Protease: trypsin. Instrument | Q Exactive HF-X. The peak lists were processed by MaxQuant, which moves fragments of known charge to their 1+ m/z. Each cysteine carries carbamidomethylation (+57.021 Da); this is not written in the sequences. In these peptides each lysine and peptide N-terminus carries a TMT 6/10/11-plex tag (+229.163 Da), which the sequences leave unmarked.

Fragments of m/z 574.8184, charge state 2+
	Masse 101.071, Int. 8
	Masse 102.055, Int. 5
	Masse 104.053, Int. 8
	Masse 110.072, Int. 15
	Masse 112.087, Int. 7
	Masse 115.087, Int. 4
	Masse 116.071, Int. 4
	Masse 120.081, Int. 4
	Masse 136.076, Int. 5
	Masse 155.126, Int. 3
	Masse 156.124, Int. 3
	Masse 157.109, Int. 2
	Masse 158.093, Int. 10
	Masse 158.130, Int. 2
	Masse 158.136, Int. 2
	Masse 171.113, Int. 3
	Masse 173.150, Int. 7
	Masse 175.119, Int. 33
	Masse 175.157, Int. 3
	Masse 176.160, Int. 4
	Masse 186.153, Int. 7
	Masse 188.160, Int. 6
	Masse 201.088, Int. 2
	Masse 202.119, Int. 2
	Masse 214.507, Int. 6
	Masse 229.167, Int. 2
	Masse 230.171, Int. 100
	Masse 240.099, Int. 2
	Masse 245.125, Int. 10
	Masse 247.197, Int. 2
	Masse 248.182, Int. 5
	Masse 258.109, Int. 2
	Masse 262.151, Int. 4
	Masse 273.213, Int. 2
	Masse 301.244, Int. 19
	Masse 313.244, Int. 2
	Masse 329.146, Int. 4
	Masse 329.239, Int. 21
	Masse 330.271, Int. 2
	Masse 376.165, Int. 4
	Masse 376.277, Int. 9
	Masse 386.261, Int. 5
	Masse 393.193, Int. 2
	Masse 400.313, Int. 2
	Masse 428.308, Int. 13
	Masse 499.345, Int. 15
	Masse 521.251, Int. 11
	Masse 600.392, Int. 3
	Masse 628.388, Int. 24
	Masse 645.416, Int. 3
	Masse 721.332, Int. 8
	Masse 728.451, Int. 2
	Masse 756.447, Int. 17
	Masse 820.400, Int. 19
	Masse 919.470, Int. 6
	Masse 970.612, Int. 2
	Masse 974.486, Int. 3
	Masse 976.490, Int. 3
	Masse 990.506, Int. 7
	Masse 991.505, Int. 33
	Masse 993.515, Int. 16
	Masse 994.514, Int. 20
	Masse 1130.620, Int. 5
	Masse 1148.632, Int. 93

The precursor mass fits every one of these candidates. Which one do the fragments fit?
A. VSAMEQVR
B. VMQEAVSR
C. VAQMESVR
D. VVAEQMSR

Result: D, VVAEQMSR. Ion matches (b and y): 3 for A, 4 for B, 3 for C and 11 for D.

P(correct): 0.99
Matched peaks: 175.12 (y(1)+), 262.15 (y(2)+), 393.19 (y(3)+), 521.25 (y(4)+), 721.33 (y(6)+), 820.40 (y(7)+), 329.24 (b(1)+), 428.31 (b(2)+), 499.35 (b(3)+), 628.39 (b(4)+), 756.45 (b(5)+), 157.11 (y(1)-H2O+), 158.09 (y(1)-NH3+), 245.13 (y(2)-NH3+), 376.17 (y(3)-NH3+), 301.24 (a(1)+), 400.31 (a(2)+), 600.39 (a(4)+), 728.45 (a(5)+), 1148.63 (precursor+), 329.15 (internal AEQ), 101.07 (immonium Q), 102.06 (immonium E), 104.05 (immonium M), 112.09 (immonium R-NH3), 230.17 (whole tag)